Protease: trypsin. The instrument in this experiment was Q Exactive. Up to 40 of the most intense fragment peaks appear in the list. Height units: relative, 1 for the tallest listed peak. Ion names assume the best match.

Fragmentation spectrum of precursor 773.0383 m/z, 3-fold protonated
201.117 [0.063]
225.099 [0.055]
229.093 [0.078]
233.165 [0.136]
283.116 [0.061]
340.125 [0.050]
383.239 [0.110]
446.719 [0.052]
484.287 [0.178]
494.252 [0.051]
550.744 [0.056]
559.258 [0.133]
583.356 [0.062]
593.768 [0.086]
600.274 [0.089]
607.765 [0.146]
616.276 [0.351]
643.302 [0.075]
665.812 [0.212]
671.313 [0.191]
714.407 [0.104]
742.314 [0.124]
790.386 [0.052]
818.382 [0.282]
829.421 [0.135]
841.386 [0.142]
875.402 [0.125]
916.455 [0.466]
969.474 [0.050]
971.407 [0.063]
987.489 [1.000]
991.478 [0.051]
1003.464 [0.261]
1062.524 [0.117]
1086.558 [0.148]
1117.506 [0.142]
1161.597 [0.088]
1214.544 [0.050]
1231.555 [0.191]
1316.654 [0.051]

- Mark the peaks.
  {"383.239": "y3 +HVK", "484.287": "y4 +T", "583.356": "y5 +V", "829.421": "y7 +DM", "916.455": "y8 +S", "987.489": "y9 +A", "494.252": "y9^2+", "1086.558": "y10 +V", "600.274": "b5", "671.313": "b6 +A", "818.382": "b7 +F", "875.402": "b8 +G", "1003.464": "b9 +Q", "1117.506": "b10 +N", "559.258": "b10^2+", "1231.555": "b11 +N", "616.276": "b11^2+", "665.812": "b12^2+ +V", "969.474": "y9-H2O", "550.744": "b10-NH3^2+", "607.765": "b11-NH3^2+", "233.165": "a2", "790.386": "a7", "225.099": "internal SH", "229.093": "internal NN", "340.125": "internal SHD"}

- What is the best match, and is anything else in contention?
  FISHDAFGQNNVASDMVTHVK (confidence 0.99)

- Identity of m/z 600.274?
  At m/z 600.274: b5, corresponding to the first 5 residues (FISHD), charge 1+.